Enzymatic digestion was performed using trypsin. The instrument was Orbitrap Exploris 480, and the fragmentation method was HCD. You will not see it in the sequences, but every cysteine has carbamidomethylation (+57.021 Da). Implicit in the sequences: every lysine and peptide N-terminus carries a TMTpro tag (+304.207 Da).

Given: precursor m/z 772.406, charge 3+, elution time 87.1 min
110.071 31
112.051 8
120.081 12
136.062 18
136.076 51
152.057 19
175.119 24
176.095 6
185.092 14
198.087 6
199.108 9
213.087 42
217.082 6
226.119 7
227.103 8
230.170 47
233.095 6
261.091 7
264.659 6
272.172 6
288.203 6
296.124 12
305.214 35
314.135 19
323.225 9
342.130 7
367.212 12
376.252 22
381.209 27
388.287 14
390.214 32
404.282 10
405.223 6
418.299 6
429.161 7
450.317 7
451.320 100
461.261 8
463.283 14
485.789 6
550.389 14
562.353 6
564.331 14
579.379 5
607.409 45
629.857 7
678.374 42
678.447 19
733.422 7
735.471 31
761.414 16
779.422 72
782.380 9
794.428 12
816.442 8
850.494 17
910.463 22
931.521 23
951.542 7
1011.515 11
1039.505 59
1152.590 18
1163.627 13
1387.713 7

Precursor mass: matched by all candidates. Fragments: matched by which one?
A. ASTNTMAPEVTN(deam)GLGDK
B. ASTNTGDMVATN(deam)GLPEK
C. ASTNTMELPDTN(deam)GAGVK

It is C, ASTNTMELPDTN(deam)GAGVK. Matched b and y ions by option: 7 for A, 6 for B and 16 for C.

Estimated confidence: 99%
Peak annotations:
451.320,y(1)
779.422,b(5)
1039.505,b(7)
607.409,y(3)
213.087,int PD
678.374,b(4)
305.214,cleaved tag
735.471,y(5)
910.463,b(6)
376.252,b(1)
314.135,int PDT
678.447,y(4)
1152.590,b(8)
850.494,y(6)
761.414,b(5)-H2O
550.389,y(2)
185.092,int PD-CO
463.283,b(2)
564.331,b(3)
1163.627,y(9)
296.124,int PDT-H2O
1011.515,a(7)
629.857,y(10)-H2O^2
429.161,int PDTN(deam)
951.542,y(7)
261.091,int ME
217.082,int DT
233.095,int TM